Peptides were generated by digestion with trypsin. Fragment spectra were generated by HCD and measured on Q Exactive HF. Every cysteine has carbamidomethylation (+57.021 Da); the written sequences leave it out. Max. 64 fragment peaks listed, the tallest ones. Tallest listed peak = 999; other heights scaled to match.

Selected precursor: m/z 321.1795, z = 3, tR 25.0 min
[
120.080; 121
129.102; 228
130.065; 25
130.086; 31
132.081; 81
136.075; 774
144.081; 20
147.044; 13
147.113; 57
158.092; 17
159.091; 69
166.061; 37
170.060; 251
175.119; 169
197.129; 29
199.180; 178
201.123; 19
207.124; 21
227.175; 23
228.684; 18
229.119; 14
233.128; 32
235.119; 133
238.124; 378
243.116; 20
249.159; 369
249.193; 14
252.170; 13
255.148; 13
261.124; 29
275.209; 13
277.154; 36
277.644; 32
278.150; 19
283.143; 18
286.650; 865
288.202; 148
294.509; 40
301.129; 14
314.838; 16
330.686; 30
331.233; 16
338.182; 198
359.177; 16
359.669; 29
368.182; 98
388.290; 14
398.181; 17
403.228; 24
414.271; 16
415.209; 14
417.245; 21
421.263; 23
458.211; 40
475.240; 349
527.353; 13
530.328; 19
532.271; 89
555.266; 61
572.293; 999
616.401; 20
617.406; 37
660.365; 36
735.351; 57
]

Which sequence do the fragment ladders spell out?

For precursor m/z 321.1795 and charge 3+: neutral mass 960.517 Da.

y ions, from the C-terminus, starting at water plus a proton (19.018):
y1 175.119: +156.101 = R
y2 338.182: +163.063 = Y
y3 475.240: +137.058 = H
y4 572.293: +97.053 = P
y5 735.351: +163.058 = Y
MH+ minus the last y ion: 226.17 = perhaps L/I + L/I

What the steps support is <gap 226.17>YPHYR; they leave the rest open.

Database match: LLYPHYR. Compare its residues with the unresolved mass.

226.17 = LL (calculated 226.168)
Whole peptide: calculated 960.518 Da, measured 960.517.

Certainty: firm
Peaks accounted for: {"572.29": "y4", "286.65": "y4(2+)", "136.08": "imm Y", "238.12": "y3(2+)", "249.16": "internal-LY-CO", "475.24": "y3", "338.18": "y2", "199.18": "a2", "175.12": "y1", "235.12": "internal-PH", "368.18": "y5(2+)", "555.27": "y4-NH3", "735.35": "y5", "458.21": "y3-NH3", "277.15": "internal-LY", "233.13": "internal-YP-CO", "359.67": "y5-NH3(2+)", "261.12": "internal-YP", "227.18": "b2", "207.12": "internal-PH-CO", "158.09": "y1-NH3", "398.18": "internal-YPH", "301.13": "internal-HY"}